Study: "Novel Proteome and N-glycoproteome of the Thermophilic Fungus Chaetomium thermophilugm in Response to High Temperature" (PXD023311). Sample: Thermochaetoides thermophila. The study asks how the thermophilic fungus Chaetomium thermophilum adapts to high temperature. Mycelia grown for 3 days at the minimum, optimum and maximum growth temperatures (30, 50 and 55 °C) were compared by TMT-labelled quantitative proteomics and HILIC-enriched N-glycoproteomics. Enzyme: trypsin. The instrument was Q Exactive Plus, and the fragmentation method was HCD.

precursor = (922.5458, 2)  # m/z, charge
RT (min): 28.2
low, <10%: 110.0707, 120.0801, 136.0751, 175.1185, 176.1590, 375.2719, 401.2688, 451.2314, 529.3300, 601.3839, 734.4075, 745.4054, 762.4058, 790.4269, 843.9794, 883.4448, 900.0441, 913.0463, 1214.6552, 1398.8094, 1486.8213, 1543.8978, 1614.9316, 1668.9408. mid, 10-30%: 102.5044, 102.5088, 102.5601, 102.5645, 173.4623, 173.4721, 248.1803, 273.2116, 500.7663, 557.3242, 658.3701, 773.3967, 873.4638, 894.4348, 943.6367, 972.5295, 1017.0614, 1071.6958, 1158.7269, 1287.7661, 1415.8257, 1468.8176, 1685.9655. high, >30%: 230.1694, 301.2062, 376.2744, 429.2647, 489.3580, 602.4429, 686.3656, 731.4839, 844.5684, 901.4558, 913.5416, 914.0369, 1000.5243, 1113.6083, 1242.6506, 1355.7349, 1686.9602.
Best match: (tmt)-AQQESQVLELIK(tmt), 99%
PTMs: a TMT 6/10/11-plex tag on the N-terminus and a TMT 6/10/11-plex tag on K12; Theoretical neutral mass: 1843.0821 Da; Precursor mass error: -2.7 ppm; Intensity explained: 78%; Cleavages seen: 11 of 11; Protein: Formyltetrahydrofolate deformylase-like protein (CTHT_0010500, G0S0M1); Protein positions: 150-161; Species: Chaetomium thermophilum; Order taken from the database: none
Fragment annotation: 230.17 -> cleaved tag | 273.21 -> a1 | 301.21 -> b1 | 376.27 -> y1 | 401.27 -> a2 | 429.26 -> b2 | 489.36 -> y2 | 529.33 -> a3 | 557.32 -> b3 | 602.44 -> y3 | 658.37 -> a4 | 686.37 -> b4 | 731.48 -> y4 | 745.41 -> a5 | 773.40 -> b5 | 844.57 -> y5 | 873.46 -> a6 | 883.44 -> b6-H2O | 901.46 -> b6 | 913.54 -> parent-H2O++ | 914.04 -> parent-NH3++ | 943.64 -> y6 | 972.53 -> a7 | 1000.52 -> b7 | 1071.70 -> y7 | 1113.61 -> b8 | 1158.73 -> y8 | 1214.66 -> a9 | 1242.65 -> b9 | 1287.77 -> y9 | 1355.73 -> b10 | 1398.81 -> y10-NH3 | 1415.83 -> y10 | 1468.82 -> b11 | 1543.90 -> y11